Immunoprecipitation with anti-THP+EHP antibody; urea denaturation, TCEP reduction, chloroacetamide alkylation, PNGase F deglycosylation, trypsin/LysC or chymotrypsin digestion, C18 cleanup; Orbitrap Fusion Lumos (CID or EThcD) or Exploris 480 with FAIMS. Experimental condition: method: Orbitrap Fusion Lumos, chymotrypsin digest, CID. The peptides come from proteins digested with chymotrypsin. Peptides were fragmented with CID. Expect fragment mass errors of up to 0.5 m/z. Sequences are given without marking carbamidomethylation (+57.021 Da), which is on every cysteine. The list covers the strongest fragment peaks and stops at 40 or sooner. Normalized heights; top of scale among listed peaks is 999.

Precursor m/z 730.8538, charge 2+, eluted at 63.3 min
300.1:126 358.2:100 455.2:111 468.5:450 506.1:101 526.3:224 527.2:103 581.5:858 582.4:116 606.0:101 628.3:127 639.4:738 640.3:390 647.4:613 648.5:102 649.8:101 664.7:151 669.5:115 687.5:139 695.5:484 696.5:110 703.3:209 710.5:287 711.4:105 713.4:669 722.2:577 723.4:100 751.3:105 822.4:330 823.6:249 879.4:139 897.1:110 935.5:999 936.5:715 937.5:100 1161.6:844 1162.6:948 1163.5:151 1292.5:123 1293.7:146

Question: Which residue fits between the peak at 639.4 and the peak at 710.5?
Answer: Peak-to-peak difference 71.1; matches alanine (A), residue mass 71.0.

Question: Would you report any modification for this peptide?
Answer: None to report.

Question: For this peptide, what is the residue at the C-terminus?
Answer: F = phenylalanine.

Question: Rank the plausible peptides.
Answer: APMPEPQAPGRYF
Certainty: almost certain, 99%

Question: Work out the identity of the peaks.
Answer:
- y(5), 639.4
- y(6), 710.5
- y(8), 935.5
- y(8)^2+, 468.5
- y(10), 1161.6
- y(10)^2+, 581.5
- y(11), 1292.5
- y(12)^2+, 695.5
- b(3), 300.1
- b(5), 526.3
- b(7), 751.3
- b(8), 822.4
- prec-H2O^2+, 722.2
- b(5) 13C, 527.2
- y(5) 13C, 640.3
- y(6) 13C, 711.4
- y(8) 13C, 936.5

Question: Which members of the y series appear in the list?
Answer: y5, y6, y8, y10, y11 and y12.

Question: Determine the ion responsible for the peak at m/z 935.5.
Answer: The ion y(8) gives the peak at m/z 935.5; it corresponds to the last 8 residues (PQAPGRYF), charge 1+.

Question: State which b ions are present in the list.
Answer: b3, b5, b7 and b8.

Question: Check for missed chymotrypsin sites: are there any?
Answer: 1 left uncut: after Y12.